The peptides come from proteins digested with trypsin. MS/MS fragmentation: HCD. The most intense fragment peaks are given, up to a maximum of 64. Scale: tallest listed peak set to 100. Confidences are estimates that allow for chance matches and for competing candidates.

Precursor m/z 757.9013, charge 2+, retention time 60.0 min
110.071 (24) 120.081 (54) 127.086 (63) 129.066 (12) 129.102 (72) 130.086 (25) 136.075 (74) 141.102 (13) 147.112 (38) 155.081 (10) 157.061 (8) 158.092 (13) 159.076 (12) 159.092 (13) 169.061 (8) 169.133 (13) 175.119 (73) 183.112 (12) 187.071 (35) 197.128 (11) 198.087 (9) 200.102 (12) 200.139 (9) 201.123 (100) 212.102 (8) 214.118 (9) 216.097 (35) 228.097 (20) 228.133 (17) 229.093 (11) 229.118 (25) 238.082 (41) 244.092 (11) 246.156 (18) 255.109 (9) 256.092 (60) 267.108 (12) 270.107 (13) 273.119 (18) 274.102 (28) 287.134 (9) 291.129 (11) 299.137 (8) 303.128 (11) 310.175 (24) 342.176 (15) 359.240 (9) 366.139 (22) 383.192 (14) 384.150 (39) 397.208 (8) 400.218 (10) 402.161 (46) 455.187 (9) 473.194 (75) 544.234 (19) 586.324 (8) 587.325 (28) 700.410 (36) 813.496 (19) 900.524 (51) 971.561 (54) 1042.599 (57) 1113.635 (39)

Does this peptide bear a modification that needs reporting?
Yes, this peptide carries acetylation on the N-terminus.

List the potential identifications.
[Acetyl]-GSSQAAASILNNIAR
Conf.: high, 99%

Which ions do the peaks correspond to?
y1-NH3 (158.09), a2 (159.08), b2-H2O (169.06), y1 (175.12), SI-H2O internal (183.11), b2 (187.07), SQ-H2O internal (198.09), QA internal (200.10), LN-CO internal (200.14), SI internal (201.12), AAA internal (214.12), SQ internal (216.10), LN internal (228.13), NN internal (229.09), y2 (246.16), b3-H2O (256.09), b3 (274.10), SQA internal (287.13), SSQ internal (303.13), LNN internal (342.18), y3 (359.24), b4-H2O (384.15), b4 (402.16), b5-H2O (455.19), b5 (473.19), b6 (544.23), y5 (587.33), y6 (700.41), y7 (813.50), y8 (900.52), y9 (971.56), y10 (1042.60), y11 (1113.64)

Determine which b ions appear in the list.
b2, b3, b4, b5 and b6.

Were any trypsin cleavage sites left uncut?
None.